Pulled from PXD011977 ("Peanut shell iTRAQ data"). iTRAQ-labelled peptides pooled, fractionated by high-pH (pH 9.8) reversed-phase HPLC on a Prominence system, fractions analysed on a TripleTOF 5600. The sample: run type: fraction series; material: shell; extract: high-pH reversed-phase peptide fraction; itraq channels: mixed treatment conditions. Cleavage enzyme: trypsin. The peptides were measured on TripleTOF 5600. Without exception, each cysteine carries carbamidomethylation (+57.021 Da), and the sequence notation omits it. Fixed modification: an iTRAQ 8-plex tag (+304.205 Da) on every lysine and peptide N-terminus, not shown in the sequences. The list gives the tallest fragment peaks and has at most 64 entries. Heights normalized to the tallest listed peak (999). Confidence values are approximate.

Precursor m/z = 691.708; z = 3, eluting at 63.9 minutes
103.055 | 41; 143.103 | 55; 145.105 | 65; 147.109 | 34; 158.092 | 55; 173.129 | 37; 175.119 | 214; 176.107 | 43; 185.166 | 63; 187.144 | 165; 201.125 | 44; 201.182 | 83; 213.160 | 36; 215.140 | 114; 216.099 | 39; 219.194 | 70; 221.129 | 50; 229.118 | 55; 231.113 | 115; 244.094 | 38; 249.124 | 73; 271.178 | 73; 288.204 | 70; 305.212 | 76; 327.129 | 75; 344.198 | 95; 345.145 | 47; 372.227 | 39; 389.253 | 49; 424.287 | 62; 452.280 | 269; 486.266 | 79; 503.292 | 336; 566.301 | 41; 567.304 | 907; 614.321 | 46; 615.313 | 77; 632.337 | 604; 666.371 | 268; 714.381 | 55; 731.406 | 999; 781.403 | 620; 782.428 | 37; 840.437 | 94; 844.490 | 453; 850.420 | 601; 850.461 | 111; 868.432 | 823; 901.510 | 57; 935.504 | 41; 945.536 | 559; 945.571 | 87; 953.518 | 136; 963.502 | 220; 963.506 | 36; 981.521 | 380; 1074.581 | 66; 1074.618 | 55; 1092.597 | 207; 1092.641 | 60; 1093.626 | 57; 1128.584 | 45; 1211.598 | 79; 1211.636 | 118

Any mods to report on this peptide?
No, nothing to report.

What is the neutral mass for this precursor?
Evaluating 3 × (m/z − 1.00728) gives 2072.102 Da.

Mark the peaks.
175.119 -> y1, 288.204 -> y2, 389.253 -> y3, 503.292 -> y4, 632.337 -> y5, 731.406 -> y6, 844.490 -> y7, 945.536 -> y8, 1092.597 -> y9, 452.280 -> b1, 567.304 -> b2, 666.371 -> b3, 781.403 -> b4, 868.432 -> b5, 981.521 -> b6, 1128.584 -> b7, 158.092 -> y1-NH3, 271.178 -> y2-NH3, 372.227 -> y3-NH3, 486.266 -> y4-NH3, 614.321 -> y5-H2O, 615.313 -> y5-NH3, 714.381 -> y6-NH3, 1074.581 -> y9-H2O, 850.420 -> b5-H2O, 963.506 -> b6-H2O, 1211.636 -> b8-H2O, 424.287 -> a1, 840.437 -> a5, 953.518 -> a6, 173.129 -> int(SL-CO), 185.166 -> int(LV-CO), 187.144 -> int(TL-CO), 201.125 -> int(SL), 213.160 -> int(LV), 215.140 -> int(TL), 216.099 -> int(NT), 221.129 -> int(FT-CO), 229.118 -> int(VE), 231.113 -> int(FT-H2O), 244.094 -> int(EN), 249.124 -> int(FT), 305.212 -> cleaved tag

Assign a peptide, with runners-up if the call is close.
FDVDSLFTLVENTLR
Est. probability: 0.99
Other candidates: none close